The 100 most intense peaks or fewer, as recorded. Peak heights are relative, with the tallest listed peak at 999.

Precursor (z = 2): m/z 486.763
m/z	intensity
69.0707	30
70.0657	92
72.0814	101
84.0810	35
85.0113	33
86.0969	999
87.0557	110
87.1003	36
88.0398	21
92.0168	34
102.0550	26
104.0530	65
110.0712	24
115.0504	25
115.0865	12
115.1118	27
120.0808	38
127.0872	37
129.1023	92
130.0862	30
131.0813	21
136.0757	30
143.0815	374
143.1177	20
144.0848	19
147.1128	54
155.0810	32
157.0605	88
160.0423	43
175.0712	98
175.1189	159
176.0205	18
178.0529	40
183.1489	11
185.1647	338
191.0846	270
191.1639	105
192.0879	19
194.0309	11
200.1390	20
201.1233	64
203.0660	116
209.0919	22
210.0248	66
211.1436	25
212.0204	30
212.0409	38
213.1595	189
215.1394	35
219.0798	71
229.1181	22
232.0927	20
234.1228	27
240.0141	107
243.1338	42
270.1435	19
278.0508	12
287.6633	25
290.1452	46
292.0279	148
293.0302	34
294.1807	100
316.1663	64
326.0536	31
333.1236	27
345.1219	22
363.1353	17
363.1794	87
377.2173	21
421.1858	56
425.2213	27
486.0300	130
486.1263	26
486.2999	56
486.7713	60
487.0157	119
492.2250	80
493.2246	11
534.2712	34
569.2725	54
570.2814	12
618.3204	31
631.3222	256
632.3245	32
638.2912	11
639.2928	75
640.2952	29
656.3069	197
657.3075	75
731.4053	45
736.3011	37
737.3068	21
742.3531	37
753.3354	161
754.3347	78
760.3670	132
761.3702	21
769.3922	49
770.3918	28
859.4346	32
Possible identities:
1. IVEPLMDR (confidence 99%)
Chemical formula: C42H73N11O13S
Calculated monoisotopic mass: 971.5110 Da
Share of listed intensity explained: 40%
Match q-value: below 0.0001
Neutral mass: 971.511 Da
What each peak is:
- 175.1189: y1
- 290.1452: y2
- 421.1858: y3
- 534.2712: y4
- 631.3222: y5
- 316.1663: y5^2
- 760.3670: y6
- 859.4346: y7
- 213.1595: b2
- 742.3531: y6-H2O
- 185.1647: a2
- 183.1489: int(PL-CO)
- 201.1233: int(VE-CO)
- 211.1436: int(PL)
- 229.1181: int(VE)
- 70.0657: immonium P
- 72.0814: immonium V
- 86.0969: immonium L/I
- 88.0398: immonium D
- 102.0550: immonium E
- 104.0530: immonium M
- 87.1003: immonium L/I 13C
- 632.3245: y5 13C
- 761.3702: y6 13C
Likely also present: SDISGSMFK (2+, m/z 486.23): y1 147.1128, b2 203.0660, y2 294.1807, y3 425.2213, y5 569.2725, y6 656.3069, y7 769.3922

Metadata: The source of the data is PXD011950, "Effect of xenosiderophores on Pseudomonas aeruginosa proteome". The biological material was derived from Pseudomonas aeruginosa PAO1. Sample conditions: strain: PAO1; material: cell lysate; medium: iron-starvation medium. Protease: trypsin. Source instrument: Q Exactive.